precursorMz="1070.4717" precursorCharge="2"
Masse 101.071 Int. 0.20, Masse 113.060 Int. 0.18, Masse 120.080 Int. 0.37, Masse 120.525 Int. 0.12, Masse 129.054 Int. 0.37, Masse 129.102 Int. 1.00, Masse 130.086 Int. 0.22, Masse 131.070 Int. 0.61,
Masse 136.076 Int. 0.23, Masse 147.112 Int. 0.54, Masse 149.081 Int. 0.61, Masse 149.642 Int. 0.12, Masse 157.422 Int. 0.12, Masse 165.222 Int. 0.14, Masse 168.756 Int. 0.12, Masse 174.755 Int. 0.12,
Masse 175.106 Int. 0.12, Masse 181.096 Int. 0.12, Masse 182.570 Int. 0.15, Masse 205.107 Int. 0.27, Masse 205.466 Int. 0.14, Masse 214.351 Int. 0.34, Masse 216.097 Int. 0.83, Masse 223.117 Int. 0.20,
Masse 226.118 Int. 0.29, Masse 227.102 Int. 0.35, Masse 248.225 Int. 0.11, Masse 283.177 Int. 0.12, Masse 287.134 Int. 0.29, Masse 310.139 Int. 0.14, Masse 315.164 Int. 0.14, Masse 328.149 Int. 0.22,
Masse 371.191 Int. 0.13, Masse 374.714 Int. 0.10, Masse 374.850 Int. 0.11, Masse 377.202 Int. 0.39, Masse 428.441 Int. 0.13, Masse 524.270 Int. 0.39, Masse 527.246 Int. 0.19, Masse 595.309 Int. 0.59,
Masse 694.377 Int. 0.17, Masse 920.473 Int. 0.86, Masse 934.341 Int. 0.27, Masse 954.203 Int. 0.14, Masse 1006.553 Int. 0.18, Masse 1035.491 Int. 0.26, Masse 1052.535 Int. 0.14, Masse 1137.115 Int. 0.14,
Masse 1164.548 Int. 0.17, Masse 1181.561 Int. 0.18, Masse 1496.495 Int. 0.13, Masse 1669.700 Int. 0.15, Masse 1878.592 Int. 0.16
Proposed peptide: SQAPETTM[+15.9949]DQDPEVAFTEK, probability 99%
Mods: oxidation on M8; Cleavages seen: 9 of 18; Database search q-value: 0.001; Organism: Mus musculus; Precursor neutral mass: 2138.929 Da; Order not fixed by the main ion series: S1-Q2, P4-Q10, P12-E13, T17-E18
Explained peaks: {"y1": 147.11, "y3": 377.20, "y4": 524.27, "y5": 595.31, "y6": 694.38, "y8": 920.47, "y9": 1035.49, "b2": 216.10, "b3": 287.13, "y1-H2O": 129.10, "y1-NH3": 130.09, "int. PET-H2O": 310.14, "int. PET": 328.15, "imm Q": 101.07, "imm F": 120.08}

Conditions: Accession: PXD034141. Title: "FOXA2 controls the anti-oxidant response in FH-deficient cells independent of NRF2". The biological source of the sample is Mus musculus. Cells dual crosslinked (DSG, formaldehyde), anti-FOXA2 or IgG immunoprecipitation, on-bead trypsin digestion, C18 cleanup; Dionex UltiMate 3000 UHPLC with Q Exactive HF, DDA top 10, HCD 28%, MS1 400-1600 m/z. Conditions of this sample: strain: Fh1-/- clone 1 cell line; material: cells; genotype: Fh1 knockout; time: 48 hours culture; extract: RIME immunoprecipitation, on-bead tryptic digest. Digestion: trypsin. MS2 spectra: HCD, acquired on Q Exactive HF.